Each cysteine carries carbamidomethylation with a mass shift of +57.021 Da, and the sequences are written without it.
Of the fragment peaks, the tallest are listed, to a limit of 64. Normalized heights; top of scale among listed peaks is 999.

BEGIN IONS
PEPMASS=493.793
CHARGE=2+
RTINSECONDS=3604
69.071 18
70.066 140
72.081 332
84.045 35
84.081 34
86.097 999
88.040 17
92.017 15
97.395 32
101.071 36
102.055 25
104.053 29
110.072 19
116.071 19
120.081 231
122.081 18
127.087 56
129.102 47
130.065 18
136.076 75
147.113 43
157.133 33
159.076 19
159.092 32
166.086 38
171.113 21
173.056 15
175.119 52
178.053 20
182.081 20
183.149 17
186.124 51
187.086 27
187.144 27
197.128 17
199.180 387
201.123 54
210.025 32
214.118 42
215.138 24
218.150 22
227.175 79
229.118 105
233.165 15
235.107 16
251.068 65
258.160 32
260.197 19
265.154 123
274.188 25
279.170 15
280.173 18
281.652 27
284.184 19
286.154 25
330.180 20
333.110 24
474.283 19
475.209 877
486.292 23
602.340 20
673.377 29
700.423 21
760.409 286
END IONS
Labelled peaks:
175.119,y1 +R
474.283,y3 +WL
602.340,y4 +Q
673.377,y5 +A
760.409,y6 +S
227.175,b2 +LI
199.180,a2
84.045,imm(Q-NH3)
86.097,imm(L/I)
101.071,imm(Q)
159.092,imm(W)
Hits:
1. LISAQWLR	medium

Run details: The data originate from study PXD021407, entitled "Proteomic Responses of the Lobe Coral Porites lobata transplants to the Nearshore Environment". The sample material stems from Porites lobata. Coral host S9 fraction in 6 M urea, centrifuged to remove zooxanthellae; reduced, alkylated, trypsin-digested; nanoLC C18 (5-35% acetonitrile, 90 min) on Q Exactive, top-20 DDA, triplicate injections, QC every 5th injection. Recorded for this sample: material: coral fragment; extract: host S9 post-mitochondrial protein fraction, tryptic digest. Proteins were subjected to digestion with trypsin. The fragmentation method was HCD, and the measurements were made on Q Exactive.